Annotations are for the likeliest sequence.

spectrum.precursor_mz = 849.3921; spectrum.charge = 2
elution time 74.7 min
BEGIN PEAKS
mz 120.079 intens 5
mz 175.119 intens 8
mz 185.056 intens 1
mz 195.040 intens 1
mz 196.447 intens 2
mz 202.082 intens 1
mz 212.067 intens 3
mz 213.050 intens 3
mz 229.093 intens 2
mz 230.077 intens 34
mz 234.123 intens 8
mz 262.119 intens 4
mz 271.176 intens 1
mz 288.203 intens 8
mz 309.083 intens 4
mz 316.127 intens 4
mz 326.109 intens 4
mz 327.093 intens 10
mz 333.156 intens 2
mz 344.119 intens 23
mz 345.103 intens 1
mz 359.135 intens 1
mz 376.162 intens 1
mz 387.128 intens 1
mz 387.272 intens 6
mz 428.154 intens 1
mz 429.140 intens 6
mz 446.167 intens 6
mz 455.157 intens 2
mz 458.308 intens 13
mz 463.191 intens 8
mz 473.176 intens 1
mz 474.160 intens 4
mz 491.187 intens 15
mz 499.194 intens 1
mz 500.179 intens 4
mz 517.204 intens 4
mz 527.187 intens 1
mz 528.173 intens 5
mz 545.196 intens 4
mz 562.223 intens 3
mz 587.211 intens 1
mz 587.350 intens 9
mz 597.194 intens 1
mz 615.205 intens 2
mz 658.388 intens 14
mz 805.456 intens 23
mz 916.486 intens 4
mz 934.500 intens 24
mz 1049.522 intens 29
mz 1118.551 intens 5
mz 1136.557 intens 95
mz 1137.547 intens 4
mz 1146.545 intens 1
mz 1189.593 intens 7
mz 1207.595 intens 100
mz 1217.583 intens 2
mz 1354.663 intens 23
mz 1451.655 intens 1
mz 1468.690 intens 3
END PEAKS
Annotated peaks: y1 +R = 175.119; y2 +L = 288.203; y3 +V = 387.272; y4 +A = 458.308; y5 +E = 587.350; y6 +A = 658.388; y7 +F = 805.456; y8 +E = 934.500; y9 +D = 1049.522; y10 +S = 1136.557; y11 +A = 1207.595; y12 +F = 1354.663; b2 +DN = 230.077; b3 +N = 344.119; b4 +F = 491.187; b5 +A = 562.223; y2-NH3 = 271.176; y8-H2O = 916.486; y10-H2O = 1118.551; y11-H2O = 1189.593; b2-H2O = 212.067; b2-NH3 = 213.050; b3-H2O = 326.109; b3-NH3 = 327.093; b4-H2O = 473.176; b4-NH3 = 474.160; b5-NH3 = 545.196; a2 = 202.082; a3 = 316.127; a4 = 463.191; int NN = 229.093; int NF-CO = 234.123; int NF = 262.119; int NFA = 333.156; int NNF = 376.162; immonium F = 120.079
Peptide matches: {"DNNFASDEFAEAVLR": "99%"}
Calculated monoisotopic mass: 1696.7693 Da; Error: +0.2 ppm; Explained intensity: 90%; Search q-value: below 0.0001; Protein: RNB domain-containing protein (SMACR_07544, A0A8S8ZWR5); Location: 702-716; Organism: Sordaria macrospora; Neutral mass: 1696.770 Da; Stretches of unproven order: D1-N2

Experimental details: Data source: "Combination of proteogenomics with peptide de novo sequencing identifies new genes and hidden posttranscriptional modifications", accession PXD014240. Sample origin: Sordaria macrospora. Conditions of this sample: strain: R19027 (wild type); genotype: wild type; genome: PRJNA391581; material: mycelium; time: 7 days; medium: BMM liquid medium; method: trypsin digestion, pH 8. enzyme=trypsin.